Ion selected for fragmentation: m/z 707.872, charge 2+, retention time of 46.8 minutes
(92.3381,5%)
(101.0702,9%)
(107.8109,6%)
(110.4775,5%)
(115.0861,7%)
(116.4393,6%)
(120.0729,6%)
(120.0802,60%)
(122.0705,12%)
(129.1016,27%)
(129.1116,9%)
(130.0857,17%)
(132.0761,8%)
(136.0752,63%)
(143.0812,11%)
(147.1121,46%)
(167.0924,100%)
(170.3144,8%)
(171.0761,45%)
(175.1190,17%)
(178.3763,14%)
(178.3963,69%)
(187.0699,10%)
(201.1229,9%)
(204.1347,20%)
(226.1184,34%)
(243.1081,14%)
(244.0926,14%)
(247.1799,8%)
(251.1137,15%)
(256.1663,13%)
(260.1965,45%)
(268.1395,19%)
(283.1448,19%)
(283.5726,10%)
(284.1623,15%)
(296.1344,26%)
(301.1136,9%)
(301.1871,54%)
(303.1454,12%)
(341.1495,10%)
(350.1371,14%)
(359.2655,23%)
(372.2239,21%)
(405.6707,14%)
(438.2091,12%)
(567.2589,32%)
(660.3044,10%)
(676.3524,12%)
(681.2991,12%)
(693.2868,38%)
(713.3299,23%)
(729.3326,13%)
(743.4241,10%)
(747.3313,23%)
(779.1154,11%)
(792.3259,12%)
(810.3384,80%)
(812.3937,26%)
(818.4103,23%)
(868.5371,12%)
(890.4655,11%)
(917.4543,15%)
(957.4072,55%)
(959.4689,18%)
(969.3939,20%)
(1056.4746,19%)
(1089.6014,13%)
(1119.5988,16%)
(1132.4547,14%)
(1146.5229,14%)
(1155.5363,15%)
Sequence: H[Carbamidomethyl]TAAENEFVVLK
Assignment confidence: low, 55%
Alternatives: [Carbamidomethyl]-HTAAENEFVVLK (very low, 5%)
Assignments for the first candidate: F immonium at 120.0802, y1-18 at 129.1016, y1-17 at 130.0857, y1 at 147.1121, a1 at 167.0924, y2 at 260.1965, a2 at 268.1395, b2 at 296.1344, b6^2+ at 341.1495, y3 at 359.2655, b7^2+ at 405.6707, b4 at 438.2091, b5 at 567.2589, b6 at 681.2991, b7-18 at 792.3259, b7 at 810.3384, b8 at 957.4072, b9 at 1056.4746, y10 at 1119.5988, b10 at 1155.5363

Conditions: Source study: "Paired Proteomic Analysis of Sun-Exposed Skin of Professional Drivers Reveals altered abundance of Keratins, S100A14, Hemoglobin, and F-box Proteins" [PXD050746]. The biological source of the sample is Homo sapiens. Facial skin collected by microdermabrasion-like sampling; bead-vortex lysis, RapiGest extraction, reduction, alkylation, trypsin digestion, desalting; nanoLC-MS/MS data-dependent acquisition on Orbitrap Fusion Lumos, label-free XIC quantitation in PatternLab V. Sample conditions: material: facial skin (microdermabrasion sample). The digest was prepared with trypsin. Fragmentation: HCD; instrument: Orbitrap Fusion Lumos.